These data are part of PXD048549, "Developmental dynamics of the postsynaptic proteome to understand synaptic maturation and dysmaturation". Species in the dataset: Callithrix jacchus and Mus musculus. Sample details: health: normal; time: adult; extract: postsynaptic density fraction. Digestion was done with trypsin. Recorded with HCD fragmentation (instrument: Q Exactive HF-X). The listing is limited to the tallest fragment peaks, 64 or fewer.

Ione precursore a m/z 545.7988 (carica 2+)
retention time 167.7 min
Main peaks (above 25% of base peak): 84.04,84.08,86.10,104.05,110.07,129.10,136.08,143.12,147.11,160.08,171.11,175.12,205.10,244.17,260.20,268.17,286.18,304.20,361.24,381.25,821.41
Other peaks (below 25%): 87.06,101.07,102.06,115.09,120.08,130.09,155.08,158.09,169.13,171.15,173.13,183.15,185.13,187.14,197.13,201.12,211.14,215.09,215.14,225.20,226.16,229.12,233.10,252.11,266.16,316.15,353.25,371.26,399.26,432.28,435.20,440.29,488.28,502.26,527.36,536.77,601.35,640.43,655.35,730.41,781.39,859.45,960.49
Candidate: GIVGYVETPR
Probability correct: 45%
Neutral mass: 1089.583 Da
Fragment ions: y1 (175.12), y4 (502.26), y7 (821.41), b2 (171.11), y1-NH3 (158.09), a2 (143.12), imm. E-H2O (84.04), imm. L/I (86.10), imm. E (102.06), imm. Y (136.08)